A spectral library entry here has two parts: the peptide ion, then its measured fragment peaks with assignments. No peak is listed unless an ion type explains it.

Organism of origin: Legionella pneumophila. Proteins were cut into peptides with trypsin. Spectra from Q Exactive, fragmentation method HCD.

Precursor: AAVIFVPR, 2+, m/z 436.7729
115.087 165 a2
120.081 151 immonium F
143.082 216 b2
143.118 41 int. AV-CO
171.113 40 int. AV
175.119 53 y1
185.165 265 int. VI-CO
197.129 185 int. VP
213.160 91 int. VI
233.165 39 int. IF-CO
242.150 337 b3
255.146 150 y2-NH3
261.160 39 int. IF
272.172 131 y2
360.229 23 int. VIF
371.241 151 y3
518.310 999 y4
631.394 703 y5
730.463 192 y6
Reliability: 99%